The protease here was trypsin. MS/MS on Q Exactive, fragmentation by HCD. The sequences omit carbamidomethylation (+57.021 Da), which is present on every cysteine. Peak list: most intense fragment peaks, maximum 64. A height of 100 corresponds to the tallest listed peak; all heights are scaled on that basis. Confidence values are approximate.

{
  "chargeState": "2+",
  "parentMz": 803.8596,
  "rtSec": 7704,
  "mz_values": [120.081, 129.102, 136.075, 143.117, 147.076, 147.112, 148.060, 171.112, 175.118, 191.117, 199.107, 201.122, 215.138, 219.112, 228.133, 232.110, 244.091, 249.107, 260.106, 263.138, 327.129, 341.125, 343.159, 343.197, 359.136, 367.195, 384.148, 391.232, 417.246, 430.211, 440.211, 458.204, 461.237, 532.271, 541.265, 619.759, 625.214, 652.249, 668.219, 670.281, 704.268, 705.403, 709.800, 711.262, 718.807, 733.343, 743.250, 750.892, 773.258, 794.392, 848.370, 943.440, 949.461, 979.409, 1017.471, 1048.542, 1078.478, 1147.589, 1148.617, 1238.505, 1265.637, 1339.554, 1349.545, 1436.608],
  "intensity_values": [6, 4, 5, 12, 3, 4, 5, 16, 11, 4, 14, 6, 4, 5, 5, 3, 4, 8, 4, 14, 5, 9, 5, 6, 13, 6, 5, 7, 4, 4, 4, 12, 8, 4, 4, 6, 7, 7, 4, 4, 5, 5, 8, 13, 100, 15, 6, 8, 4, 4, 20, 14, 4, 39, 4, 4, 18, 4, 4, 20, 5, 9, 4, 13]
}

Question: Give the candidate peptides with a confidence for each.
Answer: AVPTCVMDSNDLER - 99%

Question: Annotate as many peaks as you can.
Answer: a2 143.117, b2 171.112, y1 175.118, internal PT 199.107, internal CV-CO 232.110, internal CV 260.106, internal PTC-H2O 341.125, internal NDL 343.159, internal PTC 359.136, y3 417.246, internal VPTC 458.204, y4 532.271, y10++ 619.759, y11++ 670.281, internal PTCVMD 704.268, y12-H2O++ 709.800, y12++ 718.807, y6 733.343, y7 848.370, y8 979.409, y9 1078.478, y10 1238.505, y11 1339.554, y12 1436.608

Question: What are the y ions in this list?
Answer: y1, y3, y4, y6, y7, y8, y9, y10, y11 and y12.

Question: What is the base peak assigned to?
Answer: m/z 718.807: y12++, the last 12 residues (PTCVMDSNDLER), charge 2+.

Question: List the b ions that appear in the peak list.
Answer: b2.

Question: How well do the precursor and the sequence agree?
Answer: Compared with the calculated m/z (803.8636), the error amounts to -5.0 ppm.